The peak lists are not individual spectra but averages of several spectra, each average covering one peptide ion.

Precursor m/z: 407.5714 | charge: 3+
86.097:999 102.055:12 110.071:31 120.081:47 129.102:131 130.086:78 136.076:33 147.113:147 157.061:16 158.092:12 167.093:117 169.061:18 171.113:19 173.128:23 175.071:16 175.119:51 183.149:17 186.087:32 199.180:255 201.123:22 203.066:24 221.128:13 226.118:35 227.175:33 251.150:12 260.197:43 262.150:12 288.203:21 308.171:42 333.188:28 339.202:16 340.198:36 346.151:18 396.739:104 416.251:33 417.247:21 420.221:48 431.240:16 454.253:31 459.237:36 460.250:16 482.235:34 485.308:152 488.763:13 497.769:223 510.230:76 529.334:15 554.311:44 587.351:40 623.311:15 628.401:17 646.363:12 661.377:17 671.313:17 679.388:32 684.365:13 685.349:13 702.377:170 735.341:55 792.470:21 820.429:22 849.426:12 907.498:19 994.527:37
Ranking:
  LISDLH[+57.0215]PQLK: 0.99
Modified residues: carbamidomethylation on H6; Calculated mass: 1219.6925 Da; Bond coverage: 8 of 9; Species: Escherichia coli; Residues whose order the peaks leave open: P7-Q8
Assigned peaks:
86.097 999 imm(L/I)
102.055 12 ?
110.071 31 imm(H)
120.081 47 ?
129.102 131 y1-H2O
130.086 78 y1-NH3
136.076 33 ?
147.113 147 y1
157.061 16 ?
158.092 12 ?
167.093 117 ?
169.061 18 ?
171.113 19 ?
173.128 23 int IS-CO
175.071 16 int SD-CO
175.119 51 ?
183.149 17 ?
186.087 32 ?
199.180 255 a2
201.123 22 int IS
203.066 24 int SD
221.128 13 ?
226.118 35 int PQ
227.175 33 b2
251.150 12 ?
260.197 43 y2
262.150 12 ?
288.203 21 ?
308.171 42 int LH[+57.0215]
333.188 28 ?
339.202 16 int PQL
340.198 36 y5^2
346.151 18 ?
396.739 104 y6^2
416.251 33 ?
417.247 21 ?
420.221 48 ?
431.240 16 ?
454.253 31 y7^2
459.237 36 ?
460.250 16 ?
482.235 34 ?
485.308 152 y4
488.763 13 y8-H2O^2
497.769 223 y8^2
510.230 76 int SDLH[+57.0215]
529.334 15 ?
554.311 44 y9^2
587.351 40 ?
623.311 15 ?
628.401 17 ?
646.363 12 ?
661.377 17 ?
671.313 17 ?
679.388 32 y5
684.365 13 ?
685.349 13 ?
702.377 170 ?
735.341 55 ?
792.470 21 y6
820.429 22 ?
849.426 12 ?
907.498 19 y7
994.527 37 y8

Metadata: The specimen is from Escherichia coli. MS/MS fragmentation: HCD.